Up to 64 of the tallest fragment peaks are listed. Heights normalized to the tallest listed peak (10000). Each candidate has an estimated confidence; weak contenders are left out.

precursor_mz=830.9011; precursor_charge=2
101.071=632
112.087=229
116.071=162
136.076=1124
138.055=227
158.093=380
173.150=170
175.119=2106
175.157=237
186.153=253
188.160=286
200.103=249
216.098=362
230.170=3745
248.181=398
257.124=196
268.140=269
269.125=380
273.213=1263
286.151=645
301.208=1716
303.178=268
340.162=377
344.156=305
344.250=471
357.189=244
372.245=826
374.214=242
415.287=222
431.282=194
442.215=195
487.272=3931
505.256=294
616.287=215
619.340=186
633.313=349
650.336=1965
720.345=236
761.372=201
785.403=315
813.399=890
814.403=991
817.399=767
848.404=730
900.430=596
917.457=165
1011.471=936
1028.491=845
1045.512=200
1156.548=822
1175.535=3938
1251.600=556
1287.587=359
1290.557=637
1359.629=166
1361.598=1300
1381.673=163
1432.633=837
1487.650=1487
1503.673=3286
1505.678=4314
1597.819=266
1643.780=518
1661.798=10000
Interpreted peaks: 175.119 is y1, 303.178 is y2, 374.214 is y3, 505.256 is y4, 633.313 is y5, 761.372 is y6, 848.404 is y7, 1011.471 is y8, 301.208 is b1, 372.245 is b2, 487.272 is b3, 650.336 is b4, 813.399 is b5, 900.430 is b6, 1028.491 is b7, 1156.548 is b8, 1287.587 is b9, 158.093 is y1-NH3, 286.151 is y2-NH3, 357.189 is y3-NH3, 616.287 is y5-NH3, 273.213 is a1, 344.250 is a2, 785.403 is a5, 344.156 is internal-SQQ, 101.071 is Imm-Q, 112.087 is Imm-R-NH3, 136.076 is Imm-Y, 230.170 is cleaved tag
Peptide: [+229.1629]-AADYYSQQMAQR [99%]
PTMs: a TMT 6/10/11-plex tag on the N-terminus | Molecular formula: C68[13C]4H110N19[15N]O23S | Calculated monoisotopic mass: 1659.7878 Da | Backbone bonds with an ion: 11 of 11 | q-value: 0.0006 | Source protein: Guanylate-binding protein 6 (GBP6, Q6ZN66) | Protein's organism: Homo sapiens | Observed mass: 1659.788 Da

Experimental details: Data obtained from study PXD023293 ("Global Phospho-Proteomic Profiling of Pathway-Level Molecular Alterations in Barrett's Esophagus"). Taxon: Homo sapiens. Recorded for this sample: material: esophageal biopsy; multiplexed: Barrett's esophagus, paired adjacent normal and non-Barrett's control biopsies. Enzyme used for proteolysis: trypsin. MS/MS acquired on Q Exactive HF-X. Peaks come from MaxQuant's processed lists, in which most multiply charged fragments are given as 1+.